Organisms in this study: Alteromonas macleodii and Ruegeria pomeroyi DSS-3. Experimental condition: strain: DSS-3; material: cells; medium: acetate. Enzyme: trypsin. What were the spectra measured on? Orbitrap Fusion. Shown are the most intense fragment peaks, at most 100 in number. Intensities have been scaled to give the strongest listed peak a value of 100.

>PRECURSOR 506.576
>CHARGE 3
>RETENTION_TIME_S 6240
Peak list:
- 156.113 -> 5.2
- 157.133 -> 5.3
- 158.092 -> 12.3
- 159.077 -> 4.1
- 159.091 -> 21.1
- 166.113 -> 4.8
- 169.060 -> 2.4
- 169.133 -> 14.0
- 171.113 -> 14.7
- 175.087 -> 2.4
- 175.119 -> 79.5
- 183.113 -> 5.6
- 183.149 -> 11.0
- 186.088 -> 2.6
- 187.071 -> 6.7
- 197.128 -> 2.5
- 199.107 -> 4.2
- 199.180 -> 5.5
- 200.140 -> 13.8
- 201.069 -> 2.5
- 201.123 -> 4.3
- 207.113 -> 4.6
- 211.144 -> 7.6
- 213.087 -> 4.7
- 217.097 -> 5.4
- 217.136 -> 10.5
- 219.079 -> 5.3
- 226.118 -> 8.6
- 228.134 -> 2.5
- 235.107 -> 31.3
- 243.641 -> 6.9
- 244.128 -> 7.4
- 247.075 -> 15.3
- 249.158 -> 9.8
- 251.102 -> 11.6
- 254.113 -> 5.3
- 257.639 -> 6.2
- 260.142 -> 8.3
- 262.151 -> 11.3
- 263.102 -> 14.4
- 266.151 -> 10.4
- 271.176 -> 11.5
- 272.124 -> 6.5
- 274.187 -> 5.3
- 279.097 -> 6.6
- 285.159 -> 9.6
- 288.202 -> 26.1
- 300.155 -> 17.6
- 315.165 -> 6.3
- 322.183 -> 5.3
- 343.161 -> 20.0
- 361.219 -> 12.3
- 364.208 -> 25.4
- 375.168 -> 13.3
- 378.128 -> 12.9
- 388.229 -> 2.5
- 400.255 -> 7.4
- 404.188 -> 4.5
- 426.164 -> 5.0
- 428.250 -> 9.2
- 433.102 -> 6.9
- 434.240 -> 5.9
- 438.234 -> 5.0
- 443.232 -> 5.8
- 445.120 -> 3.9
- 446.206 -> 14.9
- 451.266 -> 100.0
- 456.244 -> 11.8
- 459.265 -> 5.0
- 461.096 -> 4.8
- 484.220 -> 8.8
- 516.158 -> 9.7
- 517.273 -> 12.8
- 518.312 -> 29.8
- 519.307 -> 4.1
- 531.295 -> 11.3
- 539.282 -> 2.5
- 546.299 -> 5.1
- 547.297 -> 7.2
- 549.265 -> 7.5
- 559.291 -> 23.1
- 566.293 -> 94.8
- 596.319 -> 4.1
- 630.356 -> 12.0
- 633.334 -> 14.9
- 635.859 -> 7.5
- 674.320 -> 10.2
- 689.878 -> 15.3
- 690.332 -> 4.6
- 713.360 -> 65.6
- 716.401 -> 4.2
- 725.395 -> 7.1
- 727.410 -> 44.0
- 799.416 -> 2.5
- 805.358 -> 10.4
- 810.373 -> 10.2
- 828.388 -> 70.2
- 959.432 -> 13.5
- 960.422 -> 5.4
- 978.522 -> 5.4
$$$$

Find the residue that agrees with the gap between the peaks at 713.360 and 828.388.
The observed gap, 115.028, agrees with the residue mass of aspartate (D), 115.027.

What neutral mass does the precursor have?
Using (m/z − 1.00728) × 3, the mass is 1516.706 Da.

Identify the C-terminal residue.
R (arginine).

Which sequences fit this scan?
MKDAIMDFDYLR
Confidence: 99%

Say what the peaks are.
y1 175.119
y2 288.202
y3 451.266
y4 566.293
y5 713.360
y6 828.388
y7 959.432
b2 260.142
b3 375.168
b4 446.206
b5 559.291
b6 690.332
b7 805.358
y1-NH3 158.092
y2-NH3 271.176
y3-NH3 434.240
y4-NH3 549.265
y6-H2O 810.373
a5 531.295
internal DA-CO 159.077
internal DA 187.071
internal MD-CO 219.079
internal DF-CO 235.107
internal KD 244.128
internal MD 247.075
internal DY-CO 251.102
internal DF 263.102
internal DY 279.097
internal DAI 300.155
internal KDA 315.165
internal DFD 378.128
internal FDY 426.164
internal KDAI 428.250

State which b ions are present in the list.
b2, b3, b4, b5, b6 and b7.

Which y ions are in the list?
y1, y2, y3, y4, y5, y6 and y7.

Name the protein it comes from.
NADH-quinone oxidoreductase subunit F (nuoF, Q5LPS2, Ruegeria pomeroyi), residues 299 to 310.

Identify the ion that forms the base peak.
That's y3 at m/z 451.266, in other words the last 3 residues (YLR), charge 1+.